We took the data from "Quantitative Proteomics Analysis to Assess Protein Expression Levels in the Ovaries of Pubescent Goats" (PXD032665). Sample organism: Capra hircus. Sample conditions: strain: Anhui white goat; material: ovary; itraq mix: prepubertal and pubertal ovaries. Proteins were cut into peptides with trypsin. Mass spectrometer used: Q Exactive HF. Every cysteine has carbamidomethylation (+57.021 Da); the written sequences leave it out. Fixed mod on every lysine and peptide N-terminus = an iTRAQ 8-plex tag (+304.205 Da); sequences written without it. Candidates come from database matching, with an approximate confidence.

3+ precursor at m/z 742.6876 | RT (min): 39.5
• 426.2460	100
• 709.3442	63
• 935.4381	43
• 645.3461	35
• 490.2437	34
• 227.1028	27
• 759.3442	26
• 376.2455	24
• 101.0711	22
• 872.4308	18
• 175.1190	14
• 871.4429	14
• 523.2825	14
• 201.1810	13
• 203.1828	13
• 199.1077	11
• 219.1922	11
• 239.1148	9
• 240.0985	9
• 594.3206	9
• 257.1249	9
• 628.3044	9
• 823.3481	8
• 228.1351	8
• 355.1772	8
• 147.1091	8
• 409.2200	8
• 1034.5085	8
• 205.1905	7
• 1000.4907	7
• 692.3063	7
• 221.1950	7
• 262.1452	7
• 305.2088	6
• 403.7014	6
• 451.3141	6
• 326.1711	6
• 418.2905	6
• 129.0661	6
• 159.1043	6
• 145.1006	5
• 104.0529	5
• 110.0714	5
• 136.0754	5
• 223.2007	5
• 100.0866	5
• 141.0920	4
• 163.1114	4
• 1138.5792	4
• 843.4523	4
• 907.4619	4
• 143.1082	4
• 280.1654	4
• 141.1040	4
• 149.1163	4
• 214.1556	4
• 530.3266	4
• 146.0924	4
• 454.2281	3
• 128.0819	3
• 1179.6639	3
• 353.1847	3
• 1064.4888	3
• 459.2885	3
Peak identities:
y1 +R: 175.1190
y4 +PAM[+15.9949]: 490.2437
y6 +SD: 692.3063
y7 +M: 823.3481
y9 +QI: 1064.4888
y13^2+: 759.3442
b1 +A: 376.2455
b2 +M[+15.9949]: 523.2825
b3 +A: 594.3206
b4 +D: 709.3442
b6 +PE: 935.4381
b7 +V: 1034.5085
y4-64: 426.2460
y6-64: 628.3044
y8-64: 872.4308
y9-64: 1000.4907
b2-64: 459.2885
b4-64: 645.3461
b6-64: 871.4429
int(PEV): 326.1711
int(PEVQ): 454.2281
imm(Q): 101.0711
imm(M): 104.0529
intact tag: 305.2088
Likeliest peptide: AM[+15.9949]ADPEVQQIMSDPAM[+15.9949]R
How sure: almost certain, 99%
Alternative assignments: none close
Theoretical neutral mass: 2225.0433 Da
Error: -1.1 ppm
Explained intensity: 64%
Bond coverage: 11 of 16
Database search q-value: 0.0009
Precursor neutral mass: 2225.041 Da
Residues whose order the peaks leave open: P5-E6, Q9-I10, S12-D13, P14-M16